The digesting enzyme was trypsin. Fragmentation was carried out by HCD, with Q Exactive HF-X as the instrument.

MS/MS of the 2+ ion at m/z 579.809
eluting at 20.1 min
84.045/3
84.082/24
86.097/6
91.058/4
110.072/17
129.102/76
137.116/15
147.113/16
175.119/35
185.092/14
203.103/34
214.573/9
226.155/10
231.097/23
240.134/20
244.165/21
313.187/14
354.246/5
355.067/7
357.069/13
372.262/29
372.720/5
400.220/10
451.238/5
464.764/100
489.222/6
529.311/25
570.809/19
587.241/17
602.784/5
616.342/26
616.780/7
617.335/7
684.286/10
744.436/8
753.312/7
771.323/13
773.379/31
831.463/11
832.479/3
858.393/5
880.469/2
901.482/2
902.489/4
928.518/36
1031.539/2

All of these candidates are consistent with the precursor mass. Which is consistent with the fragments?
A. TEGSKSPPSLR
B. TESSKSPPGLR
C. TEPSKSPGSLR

Answer: C

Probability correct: 99%
Labelled peaks: immonium E-H2O (84.045) | immonium K-NH3 (84.082) | immonium L/I (86.097) | y1 (175.119) | internal-PS (185.092) | a2 (203.103) | b2 (231.097) | internal-PSK (313.187) | y7++ (372.720) | internal-PSKS (400.220) | y9++ (464.764) | y5 (529.311) | prec-H2O++ (570.809) | y6 (616.342) | y7 (744.436) | y8 (831.463) | y9 (928.518)